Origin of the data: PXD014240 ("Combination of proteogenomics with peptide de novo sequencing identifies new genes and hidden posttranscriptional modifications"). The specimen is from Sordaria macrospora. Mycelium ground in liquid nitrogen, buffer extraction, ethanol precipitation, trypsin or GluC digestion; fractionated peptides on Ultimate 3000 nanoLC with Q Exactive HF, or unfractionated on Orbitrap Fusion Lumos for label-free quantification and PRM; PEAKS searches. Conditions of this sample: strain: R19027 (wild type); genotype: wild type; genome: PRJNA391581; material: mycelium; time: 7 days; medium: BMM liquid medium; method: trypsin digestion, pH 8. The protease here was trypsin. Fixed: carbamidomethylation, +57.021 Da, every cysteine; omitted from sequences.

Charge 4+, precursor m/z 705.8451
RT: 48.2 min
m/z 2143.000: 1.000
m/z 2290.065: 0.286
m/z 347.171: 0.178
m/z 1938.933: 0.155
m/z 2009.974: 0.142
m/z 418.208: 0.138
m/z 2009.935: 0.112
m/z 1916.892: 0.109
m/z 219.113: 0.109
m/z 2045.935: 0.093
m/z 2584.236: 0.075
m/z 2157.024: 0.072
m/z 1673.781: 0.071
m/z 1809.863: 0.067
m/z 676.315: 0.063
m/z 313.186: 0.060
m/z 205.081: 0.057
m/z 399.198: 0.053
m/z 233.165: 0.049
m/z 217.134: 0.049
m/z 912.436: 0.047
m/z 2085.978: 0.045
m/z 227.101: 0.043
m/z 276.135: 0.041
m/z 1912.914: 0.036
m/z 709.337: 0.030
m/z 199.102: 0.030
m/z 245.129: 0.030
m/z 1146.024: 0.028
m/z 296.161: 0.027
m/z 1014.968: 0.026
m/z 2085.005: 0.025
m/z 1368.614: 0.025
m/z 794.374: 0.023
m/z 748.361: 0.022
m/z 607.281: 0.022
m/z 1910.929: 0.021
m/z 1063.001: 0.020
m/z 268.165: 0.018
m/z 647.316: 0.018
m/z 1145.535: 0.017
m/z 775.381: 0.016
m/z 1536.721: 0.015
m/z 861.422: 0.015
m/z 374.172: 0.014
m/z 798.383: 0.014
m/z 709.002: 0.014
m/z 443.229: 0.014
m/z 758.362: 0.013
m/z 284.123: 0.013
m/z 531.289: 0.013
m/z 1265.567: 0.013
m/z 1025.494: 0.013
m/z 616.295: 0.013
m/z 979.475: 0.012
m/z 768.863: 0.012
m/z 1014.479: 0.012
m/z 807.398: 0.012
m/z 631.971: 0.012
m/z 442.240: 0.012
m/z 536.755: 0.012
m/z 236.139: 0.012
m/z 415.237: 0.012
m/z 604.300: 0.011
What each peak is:
m/z 205.081: y(2) +AD
m/z 676.315: y(6)
m/z 775.381: y(7) +V
m/z 912.436: y(8) +H
m/z 1265.567: y(11) +SHE
m/z 1536.721: y(14) +SLA
m/z 768.863: y(14)(2+)
m/z 1673.781: y(15) +H
m/z 1916.892: y(18) +GSV
m/z 2045.935: y(19) +E
m/z 2143.000: y(20) +P
m/z 2290.065: y(21) +F
m/z 1145.535: y(21)(2+)
m/z 219.113: b(2) +AF
m/z 347.171: b(3) +Q
m/z 418.208: b(4) +A
m/z 531.289: b(5) +I
m/z 758.362: y(7)-NH3
m/z 1063.001: y(20)-H2O(2+)
m/z 2584.236: y(24)-H2O
m/z 1014.479: b(19)-H2O(2+)
m/z 1014.968: b(19)-NH3(2+)
m/z 217.134: internal FP-CO
m/z 227.101: internal PE
m/z 245.129: internal FP
m/z 276.135: internal FQ
m/z 284.123: internal PEG
m/z 313.186: internal QAI
m/z 374.172: internal FPE
m/z 607.281: internal PEGSVH
Putative peptide: AFQAIFPEGSVHSLASHEHVKDVEAD
Confidence: 0.99
Modified residues: none
Cleavages seen: 14 of 25
Precursor neutral mass: 2819.351 Da